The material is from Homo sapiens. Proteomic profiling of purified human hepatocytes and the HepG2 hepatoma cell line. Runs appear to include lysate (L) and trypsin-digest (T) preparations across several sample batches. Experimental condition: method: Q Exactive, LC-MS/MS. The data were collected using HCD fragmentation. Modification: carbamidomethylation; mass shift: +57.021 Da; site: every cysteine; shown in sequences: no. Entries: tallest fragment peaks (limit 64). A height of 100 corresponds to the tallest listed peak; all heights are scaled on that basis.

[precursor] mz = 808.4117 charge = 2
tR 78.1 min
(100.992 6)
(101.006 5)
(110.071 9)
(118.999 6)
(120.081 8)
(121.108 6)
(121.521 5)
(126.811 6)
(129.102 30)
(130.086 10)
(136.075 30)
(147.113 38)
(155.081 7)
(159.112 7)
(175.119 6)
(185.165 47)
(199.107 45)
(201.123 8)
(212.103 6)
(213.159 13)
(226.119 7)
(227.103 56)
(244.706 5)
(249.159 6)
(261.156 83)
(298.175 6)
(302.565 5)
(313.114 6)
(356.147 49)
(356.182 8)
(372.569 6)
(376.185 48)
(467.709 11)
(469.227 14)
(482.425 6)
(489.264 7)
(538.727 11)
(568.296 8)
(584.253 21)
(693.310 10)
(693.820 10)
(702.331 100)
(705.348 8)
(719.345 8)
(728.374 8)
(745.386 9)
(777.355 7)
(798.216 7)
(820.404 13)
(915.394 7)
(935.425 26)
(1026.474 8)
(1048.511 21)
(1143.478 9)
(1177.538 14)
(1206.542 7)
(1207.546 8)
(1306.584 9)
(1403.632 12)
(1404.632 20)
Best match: VLPEELDTETIN[Deamidated]NK
Estimated probability: 0.80
Close rivals: VLPEELDTETINN[Deamidated]K, 0.05
The peaks do not settle the modification site.
Organism: Homo sapiens
Explained peaks (top candidate):
(100.992 6) <?>
(101.006 5) <?>
(110.071 9) <?>
(118.999 6) <?>
(120.081 8) <?>
(121.108 6) <?>
(121.521 5) <?>
(126.811 6) <?>
(129.102 30) <y1-H2O>
(130.086 10) <y1-NH3>
(136.075 30) <?>
(147.113 38) <y1>
(155.081 7) <?>
(159.112 7) <?>
(175.119 6) <?>
(185.165 47) <a2>
(199.107 45) <PE-CO internal>
(201.123 8) <?>
(212.103 6) <?>
(213.159 13) <b2>
(226.119 7) <?>
(227.103 56) <PE internal>
(244.706 5) <?>
(249.159 6) <?>
(261.156 83) <y2>
(298.175 6) <?>
(302.565 5) <?>
(313.114 6) <?>
(356.147 49) <PEE internal>
(356.182 8) <?>
(372.569 6) <?>
(376.185 48) <y3>
(467.709 11) <?>
(469.227 14) <LPEE internal>
(482.425 6) <?>
(489.264 7) <y4>
(538.727 11) <?>
(568.296 8) <b5>
(584.253 21) <PEELD internal>
(693.310 10) <?>
(693.820 10) <y12-NH3++>
(702.331 100) <y12++>
(705.348 8) <?>
(719.345 8) <y6>
(728.374 8) <?>
(745.386 9) <?>
(777.355 7) <?>
(798.216 7) <?>
(820.404 13) <y7>
(915.394 7) <?>
(935.425 26) <y8>
(1026.474 8) <?>
(1048.511 21) <y9>
(1143.478 9) <?>
(1177.538 14) <y10>
(1206.542 7) <?>
(1207.546 8) <?>
(1306.584 9) <y11>
(1403.632 12) <y12>
(1404.632 20) <?>